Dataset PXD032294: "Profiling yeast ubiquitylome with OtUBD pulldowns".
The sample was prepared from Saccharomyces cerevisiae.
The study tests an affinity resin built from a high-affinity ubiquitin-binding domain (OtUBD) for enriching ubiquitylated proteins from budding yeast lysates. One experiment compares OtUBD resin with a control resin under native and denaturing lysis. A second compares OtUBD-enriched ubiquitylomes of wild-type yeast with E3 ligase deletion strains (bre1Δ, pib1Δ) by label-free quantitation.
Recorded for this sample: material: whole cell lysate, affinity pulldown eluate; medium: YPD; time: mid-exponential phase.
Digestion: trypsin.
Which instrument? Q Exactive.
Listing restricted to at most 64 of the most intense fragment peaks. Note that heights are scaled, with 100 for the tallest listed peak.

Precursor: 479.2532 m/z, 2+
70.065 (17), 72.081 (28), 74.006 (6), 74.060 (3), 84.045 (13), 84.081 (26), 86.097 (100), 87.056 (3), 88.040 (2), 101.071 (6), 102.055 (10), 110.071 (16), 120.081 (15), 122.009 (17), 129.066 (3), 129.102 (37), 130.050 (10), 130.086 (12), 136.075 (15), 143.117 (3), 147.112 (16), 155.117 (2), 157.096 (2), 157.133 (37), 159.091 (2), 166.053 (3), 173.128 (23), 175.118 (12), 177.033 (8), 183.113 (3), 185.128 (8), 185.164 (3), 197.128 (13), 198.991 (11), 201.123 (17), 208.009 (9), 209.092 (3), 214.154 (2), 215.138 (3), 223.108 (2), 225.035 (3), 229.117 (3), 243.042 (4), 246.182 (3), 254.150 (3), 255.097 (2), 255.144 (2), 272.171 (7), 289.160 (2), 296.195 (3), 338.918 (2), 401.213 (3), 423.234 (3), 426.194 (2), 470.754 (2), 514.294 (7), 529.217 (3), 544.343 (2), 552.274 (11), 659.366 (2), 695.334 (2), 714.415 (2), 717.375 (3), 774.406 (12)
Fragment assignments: 175.118 y1, 272.171 y2, 401.213 y3, 514.294 y4, 714.415 y6, 255.144 y2-NH3, 426.194 b4-H2O, 102.055 a1, 70.065 immonium P, 84.045 immonium E-H2O, 86.097 immonium L/I, 87.056 immonium N
Assignment: ENSLIEPR (98%)
Formula: C40H68N12O15; Error: -0.9 ppm; Cleavages seen: 5 of 7; Organism: Saccharomyces cerevisiae